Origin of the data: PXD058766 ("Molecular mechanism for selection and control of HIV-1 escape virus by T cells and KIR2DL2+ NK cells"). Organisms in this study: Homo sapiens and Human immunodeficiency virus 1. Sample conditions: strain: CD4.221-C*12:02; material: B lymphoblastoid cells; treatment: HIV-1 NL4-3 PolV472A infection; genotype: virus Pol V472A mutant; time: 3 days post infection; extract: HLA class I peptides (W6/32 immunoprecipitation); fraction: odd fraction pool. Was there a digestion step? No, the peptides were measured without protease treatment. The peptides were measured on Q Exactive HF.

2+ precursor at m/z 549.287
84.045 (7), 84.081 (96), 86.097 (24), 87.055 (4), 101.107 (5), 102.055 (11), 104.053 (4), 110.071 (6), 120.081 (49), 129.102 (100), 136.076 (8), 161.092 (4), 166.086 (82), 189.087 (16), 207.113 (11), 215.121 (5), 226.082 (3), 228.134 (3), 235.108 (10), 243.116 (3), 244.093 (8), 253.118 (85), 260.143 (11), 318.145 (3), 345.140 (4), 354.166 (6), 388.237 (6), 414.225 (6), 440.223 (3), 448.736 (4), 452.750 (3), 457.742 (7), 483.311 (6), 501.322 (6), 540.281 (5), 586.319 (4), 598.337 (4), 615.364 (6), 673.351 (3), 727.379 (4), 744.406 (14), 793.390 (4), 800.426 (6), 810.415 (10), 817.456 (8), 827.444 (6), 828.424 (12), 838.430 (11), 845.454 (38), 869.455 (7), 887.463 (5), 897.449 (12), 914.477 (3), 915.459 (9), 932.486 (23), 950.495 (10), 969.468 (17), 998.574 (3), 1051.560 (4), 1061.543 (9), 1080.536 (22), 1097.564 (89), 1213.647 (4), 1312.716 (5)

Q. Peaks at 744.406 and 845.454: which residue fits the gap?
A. The two peaks differ by 101.048; this matches threonine (T), residue mass 101.048.

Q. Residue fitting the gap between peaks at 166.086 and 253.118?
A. Here the gap is 87.032, a match for serine (S) with its residue mass of 87.032.

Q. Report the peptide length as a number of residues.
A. It contains 9 residues.

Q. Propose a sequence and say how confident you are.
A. KMKLNETSF [0.99]

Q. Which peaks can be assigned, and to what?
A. 84.081 is imm K-17, 1097.564 is precursor, 253.118 is y2, 166.086 is y1, 120.081 is imm F, 845.454 is b7, 86.097 is imm L/I, 932.486 is b8, 969.468 is y8, 189.087 is TS internal, 744.406 is b6, 828.424 is b7-17, 102.055 is imm E, 838.430 is y7, 260.143 is b2, 235.108 is y2-18, 915.459 is b8-17, 244.093 is NE internal, 817.456 is a7, 457.742 is b8-18^2, 84.045 is imm E-18, 827.444 is b7-18, 483.311 is b4-18, 388.237 is b3, 414.225 is b7-18^2, 354.166 is y3, 501.322 is b4, 615.364 is b5, 540.281 is precursor-18^2, 101.107 is a1, 161.092 is TS-28 internal, 727.379 is b6-17, 345.140 is NET internal, 104.053 is imm M, 598.337 is b5-17, 87.055 is imm N, 228.134 is LN internal, 914.477 is b8-18, 243.116 is b2-17, 226.082 is NE-18 internal

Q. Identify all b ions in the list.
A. b2, b3, b4, b5, b6, b7 and b8.

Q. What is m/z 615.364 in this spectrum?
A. m/z 615.364 corresponds to b5, i.e. the first 5 residues (KMKLN), charge 1+.

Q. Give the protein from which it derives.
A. SH3KBP1-binding protein 1 (SHKBP1, Q8TBC3, Homo sapiens), residues 699 to 707.